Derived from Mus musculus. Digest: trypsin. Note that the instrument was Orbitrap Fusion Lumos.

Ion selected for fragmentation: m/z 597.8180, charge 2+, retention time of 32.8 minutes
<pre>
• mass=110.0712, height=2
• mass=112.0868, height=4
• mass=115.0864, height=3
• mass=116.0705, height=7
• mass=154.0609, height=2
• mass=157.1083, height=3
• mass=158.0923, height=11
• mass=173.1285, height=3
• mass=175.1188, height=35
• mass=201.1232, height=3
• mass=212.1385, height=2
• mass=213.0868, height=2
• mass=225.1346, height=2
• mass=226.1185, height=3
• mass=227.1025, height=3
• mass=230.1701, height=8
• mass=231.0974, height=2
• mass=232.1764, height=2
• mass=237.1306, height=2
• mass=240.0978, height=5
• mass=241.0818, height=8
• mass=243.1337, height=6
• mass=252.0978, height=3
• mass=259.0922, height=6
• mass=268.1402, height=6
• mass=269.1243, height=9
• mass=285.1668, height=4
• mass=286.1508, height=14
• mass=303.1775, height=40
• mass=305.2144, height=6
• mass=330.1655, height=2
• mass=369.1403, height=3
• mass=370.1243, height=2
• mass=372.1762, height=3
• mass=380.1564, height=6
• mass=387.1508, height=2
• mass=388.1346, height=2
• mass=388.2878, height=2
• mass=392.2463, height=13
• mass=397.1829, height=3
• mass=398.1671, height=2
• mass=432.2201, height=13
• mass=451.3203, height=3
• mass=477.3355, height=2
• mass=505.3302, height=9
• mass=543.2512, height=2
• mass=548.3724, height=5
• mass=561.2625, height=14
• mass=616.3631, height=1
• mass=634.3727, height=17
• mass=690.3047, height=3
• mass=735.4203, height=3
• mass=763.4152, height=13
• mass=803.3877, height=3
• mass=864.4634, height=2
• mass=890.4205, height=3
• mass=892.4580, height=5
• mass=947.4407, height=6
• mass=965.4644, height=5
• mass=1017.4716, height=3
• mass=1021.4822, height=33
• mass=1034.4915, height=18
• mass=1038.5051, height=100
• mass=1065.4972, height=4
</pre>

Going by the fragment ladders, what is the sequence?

Precursor: m/z 597.8180; charge: 2+; neutral mass: 1193.621 Da.

y ions read from the C-terminal end; the starting point is water plus a proton (19.018):
y1 175.1188: +156.1010 = R
y2 303.1775: +128.0587 = Q
y3 432.2201: +129.0426 = E
y4 561.2625: +129.0424 = E
y5 690.3047: +129.0422 = E
y6 803.3877: +113.0830 = L/I
Step from the final y ion to the whole peptide (MH+): 391.24 = S with the terminal +304.21

The b ladder begins at 1.007 (a proton) and is read from the N-terminus:
b1 392.2463: +391.2390 = S with the terminal +304.21
b2 505.3302: +113.0839 = L/I
b3 634.3727: +129.0425 = E
b4 763.4152: +129.0425 = E
b5 892.4580: +129.0428 = E
Whole peptide (MH+, less water) minus the last b ion: 284.16 = perhaps Q + R (order unknown)

Peptide matched to the spectrum: [+304.2071]-SLEEEQR, computed mass 1193.621 Da. Note that the steps do not separate L from I.

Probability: 99%
Peak annotations: 112.0868 (Imm-R-NH3); 157.1083 (y1-H2O); 158.0923 (y1-NH3); 175.1188 (y1); 285.1668 (y2-H2O); 286.1508 (y2-NH3); 303.1775 (y2); 305.2144 (tag ion); 369.1403 (int EEQ-H2O); 370.1243 (int EEE-H2O); 372.1762 (int LEE); 387.1508 (int EEQ); 388.1346 (int EEE); 392.2463 (b1); 432.2201 (y3); 477.3355 (a2); 505.3302 (b2); 543.2512 (y4-H2O); 561.2625 (y4); 616.3631 (b3-H2O); 634.3727 (b3); 690.3047 (y5); 735.4203 (a4); 763.4152 (b4); 803.3877 (y6); 864.4634 (a5); 892.4580 (b5)